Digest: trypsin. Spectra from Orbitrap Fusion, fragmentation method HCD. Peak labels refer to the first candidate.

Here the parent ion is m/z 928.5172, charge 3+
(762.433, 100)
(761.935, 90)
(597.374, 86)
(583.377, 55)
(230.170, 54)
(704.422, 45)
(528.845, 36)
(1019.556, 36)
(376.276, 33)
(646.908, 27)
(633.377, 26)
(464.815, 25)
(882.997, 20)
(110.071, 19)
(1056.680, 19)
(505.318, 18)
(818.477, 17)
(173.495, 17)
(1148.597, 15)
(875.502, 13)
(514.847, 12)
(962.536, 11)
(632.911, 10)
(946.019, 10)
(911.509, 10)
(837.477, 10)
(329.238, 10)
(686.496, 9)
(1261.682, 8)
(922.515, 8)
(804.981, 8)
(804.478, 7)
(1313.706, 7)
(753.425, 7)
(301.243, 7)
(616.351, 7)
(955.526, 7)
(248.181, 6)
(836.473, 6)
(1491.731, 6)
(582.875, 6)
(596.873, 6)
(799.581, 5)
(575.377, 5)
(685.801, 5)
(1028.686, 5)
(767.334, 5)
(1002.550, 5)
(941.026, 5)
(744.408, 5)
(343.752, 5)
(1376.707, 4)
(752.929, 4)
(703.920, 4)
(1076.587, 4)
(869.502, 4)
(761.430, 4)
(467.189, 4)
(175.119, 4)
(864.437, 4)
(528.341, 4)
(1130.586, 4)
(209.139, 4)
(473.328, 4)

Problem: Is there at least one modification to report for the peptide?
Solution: The answer is yes: a TMT 6/10/11-plex tag on the N-terminus, a TMT 6/10/11-plex tag on K2 and a TMT 6/10/11-plex tag on K18.

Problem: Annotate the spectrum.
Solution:
y1 +K[TMT6plex]: 376.276
y2 +E: 505.318
y3 +Q: 633.377
y5 +LE: 875.502
y6 +S: 962.536
y7 +G: 1019.556
y8 +E: 1148.597
y9 +L: 1261.682
y10 +D: 1376.707
y11 +D: 1491.731
y13(2+) +HV: 864.437
b1 +[TMT6plex]-V: 329.238
b2 +K[TMT6plex]: 686.496
b2(2+): 343.752
b3 +L: 799.581
b4(2+) +E: 464.815
b5 +Q: 1056.680
b5(2+): 528.845
b6(2+) +H: 597.374
b7(2+) +V: 646.908
b8(2+) +D: 704.422
b9(2+) +D: 761.935
b10(2+) +L: 818.477
b11(2+) +E: 882.997
b12(2+) +G: 911.509
y3-NH3: 616.351
y4-H2O: 744.408
y8-H2O: 1130.586
b9-H2O(2+): 752.929
b9-NH3(2+): 753.425
b13-H2O(2+): 946.019
a1: 301.243
a5: 1028.686
precursor-H2O(3+): 922.515
int. HVDD: 467.189
imm. H: 110.071
whole tag: 230.170
b9(2+) iso1: 762.433

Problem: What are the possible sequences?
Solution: [TMT6plex]-VK[TMT6plex]LEQHVDDLEGSLEQEK[TMT6plex] (confidence 0.99)

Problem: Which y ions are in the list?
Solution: y1, y2, y3, y5, y6, y7, y8, y9, y10, y11 and y13.

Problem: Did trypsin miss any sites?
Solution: The peptide has 1, after K2.

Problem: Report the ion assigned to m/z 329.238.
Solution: It is b1 at m/z 329.238: the first residue (V), charge 1+.